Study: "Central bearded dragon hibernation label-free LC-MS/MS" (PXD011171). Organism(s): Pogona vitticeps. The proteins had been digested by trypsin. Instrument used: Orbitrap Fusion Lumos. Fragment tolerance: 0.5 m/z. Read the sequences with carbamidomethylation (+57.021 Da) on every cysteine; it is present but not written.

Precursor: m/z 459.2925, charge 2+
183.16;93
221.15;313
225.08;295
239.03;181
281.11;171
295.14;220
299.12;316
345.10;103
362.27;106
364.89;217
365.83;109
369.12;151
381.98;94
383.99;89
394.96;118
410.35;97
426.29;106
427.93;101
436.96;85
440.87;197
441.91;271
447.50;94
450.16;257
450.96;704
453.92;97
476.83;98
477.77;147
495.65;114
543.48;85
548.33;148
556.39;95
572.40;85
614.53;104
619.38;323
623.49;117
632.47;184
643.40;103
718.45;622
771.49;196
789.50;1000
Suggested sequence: KAVASVSKK - almost certain, 99%
Molecular formula: C40H76N12O12
Precursor mass error: -0.1 ppm
Cleavages seen: 7 of 8
Protein: Succinate--CoA ligase [GDP-forming] subunit beta, mitochondrial (SUCLG2, A0A6J0UGX2)
Taxon: Pogona vitticeps
Order not fixed by the main ion series: S5-V6
Assignments: 789.50: y8, 718.45: y7, 619.38: y6, 299.12: b3, 450.16: precursor-H2O++, 771.49: b8, 281.11: b3-H2O, 548.33: y5, 362.27: y3, 643.40: b7, 556.39: b6, 183.16: b2-NH3